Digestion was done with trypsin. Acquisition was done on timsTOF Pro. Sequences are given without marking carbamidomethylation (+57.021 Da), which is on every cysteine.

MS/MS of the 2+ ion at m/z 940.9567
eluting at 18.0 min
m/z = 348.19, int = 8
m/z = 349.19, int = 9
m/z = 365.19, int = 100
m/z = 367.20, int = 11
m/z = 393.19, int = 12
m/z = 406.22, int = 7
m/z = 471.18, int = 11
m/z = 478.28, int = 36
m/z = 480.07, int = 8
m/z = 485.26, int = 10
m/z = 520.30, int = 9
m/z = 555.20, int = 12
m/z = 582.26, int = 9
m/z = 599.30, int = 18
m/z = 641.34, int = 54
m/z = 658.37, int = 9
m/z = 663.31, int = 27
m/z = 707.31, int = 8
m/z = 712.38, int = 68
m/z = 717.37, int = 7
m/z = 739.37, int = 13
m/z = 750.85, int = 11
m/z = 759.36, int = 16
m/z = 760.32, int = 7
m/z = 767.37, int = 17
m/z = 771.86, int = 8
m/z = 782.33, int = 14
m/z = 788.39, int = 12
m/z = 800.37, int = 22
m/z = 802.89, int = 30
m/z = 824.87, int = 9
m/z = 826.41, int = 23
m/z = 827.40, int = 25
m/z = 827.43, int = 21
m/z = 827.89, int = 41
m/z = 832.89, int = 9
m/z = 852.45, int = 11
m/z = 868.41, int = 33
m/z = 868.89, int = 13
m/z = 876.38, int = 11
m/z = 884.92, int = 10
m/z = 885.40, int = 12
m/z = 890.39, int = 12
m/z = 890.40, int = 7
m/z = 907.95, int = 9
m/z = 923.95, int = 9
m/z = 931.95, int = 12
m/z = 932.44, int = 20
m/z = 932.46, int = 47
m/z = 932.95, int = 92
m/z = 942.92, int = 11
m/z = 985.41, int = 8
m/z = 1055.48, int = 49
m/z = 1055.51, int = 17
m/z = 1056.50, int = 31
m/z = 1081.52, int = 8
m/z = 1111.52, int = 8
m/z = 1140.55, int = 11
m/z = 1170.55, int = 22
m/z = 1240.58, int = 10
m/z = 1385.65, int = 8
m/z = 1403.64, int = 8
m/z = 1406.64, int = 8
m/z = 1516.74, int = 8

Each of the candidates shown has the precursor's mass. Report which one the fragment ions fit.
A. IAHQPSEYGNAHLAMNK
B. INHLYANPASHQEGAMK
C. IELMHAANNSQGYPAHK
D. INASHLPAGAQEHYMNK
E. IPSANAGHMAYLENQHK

Option: B; peptide: INHLYANPASHQEGAMK.

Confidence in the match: 99%
Annotated peaks: 349.19 [y3]; 406.22 [y4]; 663.31 [y6]; 800.37 [y7]; 1055.48 [y10]; 1240.58 [y12]; 1403.64 [y13]; 1516.74 [y14]; 827.40 [y15 2+]; 365.19 [b3]; 478.28 [b4]; 641.34 [b5]; 712.38 [b6]; 826.41 [b7]; 1385.65 [y13-H2O]; 931.95 [precursor-H2O 2+]; 932.44 [precursor-NH3 2+]; 393.19 [internal PASH]; 827.89 [y15 2+ isotope]